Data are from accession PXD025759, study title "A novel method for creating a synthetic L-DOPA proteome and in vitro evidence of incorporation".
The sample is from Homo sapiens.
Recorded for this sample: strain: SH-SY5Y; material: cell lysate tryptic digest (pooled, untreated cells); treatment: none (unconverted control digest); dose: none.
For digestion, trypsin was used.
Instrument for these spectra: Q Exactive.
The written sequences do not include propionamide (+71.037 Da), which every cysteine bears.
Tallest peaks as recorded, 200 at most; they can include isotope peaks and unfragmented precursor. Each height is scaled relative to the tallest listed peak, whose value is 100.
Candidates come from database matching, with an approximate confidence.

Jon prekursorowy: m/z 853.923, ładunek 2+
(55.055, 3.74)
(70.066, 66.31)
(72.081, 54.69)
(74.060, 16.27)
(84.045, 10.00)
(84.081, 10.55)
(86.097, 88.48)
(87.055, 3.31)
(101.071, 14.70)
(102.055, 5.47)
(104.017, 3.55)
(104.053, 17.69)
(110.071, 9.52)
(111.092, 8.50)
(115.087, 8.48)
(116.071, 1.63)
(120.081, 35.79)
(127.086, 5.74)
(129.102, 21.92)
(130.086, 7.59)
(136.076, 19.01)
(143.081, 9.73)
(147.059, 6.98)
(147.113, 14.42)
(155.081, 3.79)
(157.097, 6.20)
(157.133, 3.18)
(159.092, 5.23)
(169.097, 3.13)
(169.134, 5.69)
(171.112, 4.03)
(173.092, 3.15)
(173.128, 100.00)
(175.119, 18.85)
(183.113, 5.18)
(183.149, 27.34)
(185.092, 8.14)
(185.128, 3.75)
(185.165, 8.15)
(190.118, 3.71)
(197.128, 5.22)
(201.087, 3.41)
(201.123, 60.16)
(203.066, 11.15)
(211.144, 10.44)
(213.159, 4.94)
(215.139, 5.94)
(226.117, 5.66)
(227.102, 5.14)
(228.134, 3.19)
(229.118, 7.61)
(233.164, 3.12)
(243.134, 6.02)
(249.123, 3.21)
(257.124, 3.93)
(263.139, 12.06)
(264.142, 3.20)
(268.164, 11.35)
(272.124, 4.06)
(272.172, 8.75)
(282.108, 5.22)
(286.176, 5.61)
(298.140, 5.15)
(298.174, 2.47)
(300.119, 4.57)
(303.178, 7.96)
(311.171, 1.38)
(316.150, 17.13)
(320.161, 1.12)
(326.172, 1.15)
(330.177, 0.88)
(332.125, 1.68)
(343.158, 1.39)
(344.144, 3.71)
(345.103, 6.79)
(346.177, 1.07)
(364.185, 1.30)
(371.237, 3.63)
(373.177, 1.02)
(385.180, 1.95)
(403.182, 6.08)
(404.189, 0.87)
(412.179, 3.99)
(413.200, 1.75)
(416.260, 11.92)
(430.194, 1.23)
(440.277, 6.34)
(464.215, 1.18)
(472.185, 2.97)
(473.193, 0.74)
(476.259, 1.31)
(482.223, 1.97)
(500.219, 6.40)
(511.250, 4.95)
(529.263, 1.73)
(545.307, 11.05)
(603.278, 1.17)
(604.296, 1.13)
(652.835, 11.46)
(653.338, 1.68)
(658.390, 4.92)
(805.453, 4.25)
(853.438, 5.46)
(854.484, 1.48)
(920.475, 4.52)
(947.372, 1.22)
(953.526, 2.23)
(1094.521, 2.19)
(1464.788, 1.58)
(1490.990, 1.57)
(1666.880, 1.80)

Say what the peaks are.
70.066 [Imm-P], 72.081 [Imm-V], 74.060 [a1], 84.045 [Imm-E-H2O], 86.097 [Imm-L/I], 101.071 [Imm-Q], 102.055 [Imm-E], 120.081 [Imm-F], 157.097 [int(SP-CO)], 173.128 [a2], 175.119 [y1], 183.113 [b2-H2O], 183.149 [int(PI-CO)], 185.092 [int(SP)], 201.123 [b2], 203.066 [int(DS)], 211.144 [int(PI)], 215.139 [int(LE-CO)], 243.134 [int(LE)], 282.108 [int(DSP-H2O)], 298.140 [b3-H2O], 298.174 [int(SPI)], 300.119 [int(DSP)], 303.178 [y2], 316.150 [b3], 403.182 [b4], 404.189 [b4 iso1], 413.200 [int(DSPI)], 416.260 [y3], 482.223 [b5-H2O], 500.219 [int(PICD)], 545.307 [y4], 652.835 [y10²⁺], 653.338 [y10²⁺ iso1], 658.390 [y5], 805.453 [y6], 920.475 [y7], 1094.521 [y8]

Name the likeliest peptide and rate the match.
TVDSPICDFLELQR
Probability correct: 0.99

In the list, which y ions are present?
y1, y2, y3, y4, y5, y6, y7, y8 and y10.

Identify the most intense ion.
The annotation at m/z 173.128 is a2, which stands for the first 2 residues (TV), charge 1+, minus CO.

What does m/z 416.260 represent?
m/z 416.260 = y3; the last 3 residues (LQR), charge 1+.